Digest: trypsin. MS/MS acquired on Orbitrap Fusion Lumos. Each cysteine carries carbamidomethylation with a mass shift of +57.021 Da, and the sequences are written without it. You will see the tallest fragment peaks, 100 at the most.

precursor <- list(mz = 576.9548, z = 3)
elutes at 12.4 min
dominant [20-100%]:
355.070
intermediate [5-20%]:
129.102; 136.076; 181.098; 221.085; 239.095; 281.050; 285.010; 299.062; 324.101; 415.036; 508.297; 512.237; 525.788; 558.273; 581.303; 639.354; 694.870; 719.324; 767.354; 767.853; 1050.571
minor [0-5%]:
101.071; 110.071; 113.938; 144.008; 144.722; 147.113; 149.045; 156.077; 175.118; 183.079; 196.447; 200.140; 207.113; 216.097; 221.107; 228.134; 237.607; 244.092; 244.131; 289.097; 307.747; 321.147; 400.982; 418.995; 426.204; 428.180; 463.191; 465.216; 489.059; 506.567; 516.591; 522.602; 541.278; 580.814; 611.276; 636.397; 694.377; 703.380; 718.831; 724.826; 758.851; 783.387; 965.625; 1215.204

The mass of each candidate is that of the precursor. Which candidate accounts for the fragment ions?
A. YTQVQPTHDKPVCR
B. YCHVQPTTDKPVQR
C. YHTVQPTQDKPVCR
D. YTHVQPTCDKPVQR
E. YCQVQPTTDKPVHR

YCQVQPTTDKPVHR, candidate E. Totals of matched b and y ions: 2 for A, 4 for B, 2 for C, 2 for D and 10 for E.

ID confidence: firm
Assigned peaks:
immonium Q: 101.071
immonium H: 110.071
immonium Y: 136.076
y1: 175.118
b2: 324.101
y4: 508.297
y13^3+: 522.602
y9^2+: 525.788
y10-18^2+: 580.814
y10-17^2+: 581.303
b10^2+: 611.276
y5: 636.397
y11^2+: 639.354
y12-18^2+: 694.377
y12-17^2+: 694.870
y12^2+: 703.380
y13^2+: 783.387
y9: 1050.571